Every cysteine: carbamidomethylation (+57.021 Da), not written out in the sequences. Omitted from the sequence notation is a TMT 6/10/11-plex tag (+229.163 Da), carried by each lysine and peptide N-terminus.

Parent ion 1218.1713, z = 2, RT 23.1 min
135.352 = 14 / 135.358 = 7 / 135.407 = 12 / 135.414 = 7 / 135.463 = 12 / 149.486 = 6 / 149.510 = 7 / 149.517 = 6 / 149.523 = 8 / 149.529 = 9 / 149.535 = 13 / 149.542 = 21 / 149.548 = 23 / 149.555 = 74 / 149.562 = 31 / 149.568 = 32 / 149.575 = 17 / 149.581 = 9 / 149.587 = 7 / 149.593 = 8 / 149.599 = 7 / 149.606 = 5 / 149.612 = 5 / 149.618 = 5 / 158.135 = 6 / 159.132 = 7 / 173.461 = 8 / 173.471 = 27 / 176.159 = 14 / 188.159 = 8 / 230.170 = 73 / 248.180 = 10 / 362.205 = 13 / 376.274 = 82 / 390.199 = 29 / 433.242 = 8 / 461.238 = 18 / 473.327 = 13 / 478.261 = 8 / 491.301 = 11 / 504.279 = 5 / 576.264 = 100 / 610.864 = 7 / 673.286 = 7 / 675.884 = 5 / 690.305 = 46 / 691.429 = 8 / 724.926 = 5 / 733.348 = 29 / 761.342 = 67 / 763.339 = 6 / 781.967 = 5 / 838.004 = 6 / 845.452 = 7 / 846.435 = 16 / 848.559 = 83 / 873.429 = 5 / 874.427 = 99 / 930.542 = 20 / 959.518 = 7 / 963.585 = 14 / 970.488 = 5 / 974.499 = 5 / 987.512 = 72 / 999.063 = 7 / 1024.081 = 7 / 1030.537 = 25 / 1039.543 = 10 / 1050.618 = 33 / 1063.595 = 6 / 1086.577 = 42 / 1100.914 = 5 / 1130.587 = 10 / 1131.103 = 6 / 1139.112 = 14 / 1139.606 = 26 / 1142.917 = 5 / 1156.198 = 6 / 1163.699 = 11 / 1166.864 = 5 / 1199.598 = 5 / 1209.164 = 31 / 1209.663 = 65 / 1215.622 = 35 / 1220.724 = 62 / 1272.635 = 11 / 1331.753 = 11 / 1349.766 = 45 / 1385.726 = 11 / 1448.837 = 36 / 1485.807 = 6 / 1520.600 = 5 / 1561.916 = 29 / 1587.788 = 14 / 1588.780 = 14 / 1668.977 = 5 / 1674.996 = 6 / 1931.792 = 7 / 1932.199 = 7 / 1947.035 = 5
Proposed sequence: CADNALLVEGISDKDK, probability 0.99
Modifications: only the fixed ones
Elemental formula: C96[13C]12H182N23[15N]3O34S
Error: -2.7 ppm
Taxon: Chaetomium thermophilum
Precursor neutral mass: 2434.328 Da
Residues the ladder does not order: none
Annotated peaks: 576.264: b3, 874.427: b6, 848.559: y3, 376.274: y1, 230.170: intact tag, 987.512: b7, 761.342: b5, 1209.663: precursor-NH3++, 1220.724: y7, 690.305: b4, 1349.766: y8, 1086.577: b8, 1448.837: y9, 1215.622: b9, 1050.618: y5, 1209.164: precursor-H2O++, 733.348: a5, 1561.916: y10, 390.199: b1, 1030.537: b15++, 930.542: y13++, 461.238: b2, 846.435: a6, 1588.780: b13 isotope, 1587.788: b13, 963.585: y4, 362.205: a1, 1272.635: b10, 1163.699: y6, 491.301: y2, 1385.726: b11, 1331.753: y8-H2O, 433.242: a2, 959.518: a7, 673.286: b4-NH3, 1674.996: y11, 838.004: y11++, 724.926: y9++, 970.488: b7-NH3

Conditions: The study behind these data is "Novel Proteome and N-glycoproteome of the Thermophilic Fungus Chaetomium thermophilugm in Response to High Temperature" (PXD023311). Sample organism: Thermochaetoides thermophila. Sample conditions: strain: CGMCC 3.17990; material: mycelium; medium: CCM medium; time: 3 days growth; temperature: 30, 50 and 55 °C mixed in one TMT set; fraction: 13. The proteins underwent trypsin digestion. Which instrument and fragmentation? Q Exactive Plus and HCD.